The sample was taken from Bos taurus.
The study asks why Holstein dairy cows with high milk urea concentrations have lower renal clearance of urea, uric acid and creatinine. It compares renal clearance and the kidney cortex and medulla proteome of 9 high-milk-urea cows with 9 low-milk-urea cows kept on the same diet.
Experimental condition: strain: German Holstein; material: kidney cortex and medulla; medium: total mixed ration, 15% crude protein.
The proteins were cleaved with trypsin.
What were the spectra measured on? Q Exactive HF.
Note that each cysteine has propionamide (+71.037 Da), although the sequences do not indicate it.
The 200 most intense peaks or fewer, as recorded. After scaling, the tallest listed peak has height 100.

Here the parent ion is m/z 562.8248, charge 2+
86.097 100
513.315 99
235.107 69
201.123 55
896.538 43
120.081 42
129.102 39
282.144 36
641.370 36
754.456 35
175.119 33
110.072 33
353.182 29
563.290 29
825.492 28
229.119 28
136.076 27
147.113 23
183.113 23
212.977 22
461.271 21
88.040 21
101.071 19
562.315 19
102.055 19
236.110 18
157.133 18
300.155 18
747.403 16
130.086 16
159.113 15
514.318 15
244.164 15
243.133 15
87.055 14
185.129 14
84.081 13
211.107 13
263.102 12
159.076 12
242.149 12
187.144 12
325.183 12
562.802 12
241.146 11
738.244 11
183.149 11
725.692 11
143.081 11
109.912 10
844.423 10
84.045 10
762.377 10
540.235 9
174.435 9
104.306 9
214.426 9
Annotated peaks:
| m/z | ion |
|---|---|
| 175.119 | y1 |
| 513.315 | y4 |
| 641.370 | y5 |
| 754.456 | y6 |
| 825.492 | y7 |
| 896.538 | y8 |
| 229.119 | b2 |
| 300.155 | b3 |
| 211.107 | b2-H2O |
| 282.144 | b3-H2O |
| 353.182 | b4-H2O |
| 102.055 | a1 |
| 201.123 | a2 |
| 143.081 | internal AA |
| 157.133 | internal AL-CO |
| 185.129 | internal AL |
| 242.149 | internal LQ |
| 84.045 | imm(E-H2O) |
| 86.097 | imm(L/I) |
| 101.071 | imm(Q) |
| 514.318 | y4 isotope |
Candidates: {"EVAALQPQLR": 0.99}
Mods: none; Elemental formula: C49H85N15O15; Precursor mass error: +0.1 ppm; Explained intensity: 50%; Bond coverage: 6 of 9; Precursor neutral mass: 1123.635 Da; Residues whose order the peaks leave open: E1-V2, P7-L9